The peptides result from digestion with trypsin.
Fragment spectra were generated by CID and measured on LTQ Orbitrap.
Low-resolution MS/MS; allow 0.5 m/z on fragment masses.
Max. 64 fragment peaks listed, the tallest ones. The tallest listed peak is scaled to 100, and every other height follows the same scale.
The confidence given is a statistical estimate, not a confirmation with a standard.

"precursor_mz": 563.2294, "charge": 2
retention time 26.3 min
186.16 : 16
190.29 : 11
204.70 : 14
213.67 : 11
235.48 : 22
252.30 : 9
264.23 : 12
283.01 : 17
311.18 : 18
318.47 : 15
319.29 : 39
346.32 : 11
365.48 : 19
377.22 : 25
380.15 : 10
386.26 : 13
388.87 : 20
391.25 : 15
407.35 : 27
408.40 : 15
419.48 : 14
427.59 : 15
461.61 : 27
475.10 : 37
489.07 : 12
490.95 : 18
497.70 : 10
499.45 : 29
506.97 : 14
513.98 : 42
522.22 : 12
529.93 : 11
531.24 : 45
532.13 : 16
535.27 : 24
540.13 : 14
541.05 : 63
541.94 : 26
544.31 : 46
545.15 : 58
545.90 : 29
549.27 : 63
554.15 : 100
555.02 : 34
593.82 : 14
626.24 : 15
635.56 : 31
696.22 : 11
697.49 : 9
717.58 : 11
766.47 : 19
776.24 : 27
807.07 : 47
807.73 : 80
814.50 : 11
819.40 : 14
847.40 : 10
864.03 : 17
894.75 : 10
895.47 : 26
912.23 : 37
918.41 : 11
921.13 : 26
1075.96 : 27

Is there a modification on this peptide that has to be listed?
Modified: yes (oxidation on M5).

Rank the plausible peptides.
  NVDTM(+15.99)TENW, probable

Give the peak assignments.
a2: 186.16
b3-H2O: 311.18
y2: 319.29
y4: 549.27
prec-H2O^2: 554.15
y5: 696.22
b7: 807.07
y7: 912.23
b8: 921.13

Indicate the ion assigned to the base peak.
m/z 554.15: prec-H2O^2, the whole peptide after loss of water.

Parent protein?
Carboxymuconolactone decarboxylase family protein (CLNEO_23990, A0A136WCK6, Anaerotignum neopropionicum), residues 31 to 39.

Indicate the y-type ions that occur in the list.
y2, y4, y5 and y7.

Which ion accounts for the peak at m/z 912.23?
m/z 912.23 is y7: the last 7 residues (DTMTENW), charge 1+.